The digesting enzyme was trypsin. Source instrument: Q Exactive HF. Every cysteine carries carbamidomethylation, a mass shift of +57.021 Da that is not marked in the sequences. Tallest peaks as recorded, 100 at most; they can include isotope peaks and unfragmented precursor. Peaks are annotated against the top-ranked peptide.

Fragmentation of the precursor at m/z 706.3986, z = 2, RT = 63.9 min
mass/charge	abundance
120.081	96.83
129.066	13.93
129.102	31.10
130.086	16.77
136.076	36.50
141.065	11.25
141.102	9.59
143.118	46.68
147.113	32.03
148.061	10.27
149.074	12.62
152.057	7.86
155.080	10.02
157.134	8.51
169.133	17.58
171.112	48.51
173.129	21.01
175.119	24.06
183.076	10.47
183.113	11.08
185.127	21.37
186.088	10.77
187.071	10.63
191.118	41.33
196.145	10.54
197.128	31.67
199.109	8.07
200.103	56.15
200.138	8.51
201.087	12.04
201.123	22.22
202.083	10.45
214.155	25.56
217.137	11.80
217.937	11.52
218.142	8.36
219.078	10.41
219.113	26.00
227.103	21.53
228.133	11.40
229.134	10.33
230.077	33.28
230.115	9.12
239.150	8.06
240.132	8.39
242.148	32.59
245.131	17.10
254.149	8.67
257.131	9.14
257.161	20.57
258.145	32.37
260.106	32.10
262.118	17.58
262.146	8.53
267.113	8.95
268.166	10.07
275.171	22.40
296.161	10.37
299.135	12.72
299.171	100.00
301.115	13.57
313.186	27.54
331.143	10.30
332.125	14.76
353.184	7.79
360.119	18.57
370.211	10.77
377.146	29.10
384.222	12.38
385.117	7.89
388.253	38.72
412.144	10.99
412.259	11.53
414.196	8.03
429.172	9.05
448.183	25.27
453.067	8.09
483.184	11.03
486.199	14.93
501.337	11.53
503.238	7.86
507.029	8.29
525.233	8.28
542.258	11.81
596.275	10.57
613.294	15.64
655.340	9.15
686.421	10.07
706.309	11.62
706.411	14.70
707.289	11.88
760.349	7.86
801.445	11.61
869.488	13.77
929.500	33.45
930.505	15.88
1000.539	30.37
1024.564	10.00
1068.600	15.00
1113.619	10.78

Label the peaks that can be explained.
y1: 147.113
y2: 275.171
y3: 388.253
y4: 501.337
y6: 686.421
y7: 801.445
y9: 929.500
y10: 1000.539
y11: 1113.619
b2: 171.112
b3: 299.171
b4: 412.259
y1-18: 129.102
y1-17: 130.086
y2-18: 257.161
y2-17: 258.145
a2: 143.118
internal-AGA: 200.103
internal-LAG: 242.148
internal-DAN: 301.115
internal-AQL: 313.186
internal-QLAG: 370.211
internal-AQLA: 384.222
internal-DANI: 414.196
y9 iso1: 930.505

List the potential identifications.
VAQLAGADANILQK
ID confidence: 0.99
Lower-ranked matches: -

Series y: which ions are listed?
y1, y2, y3, y4, y6, y7, y9, y10 and y11.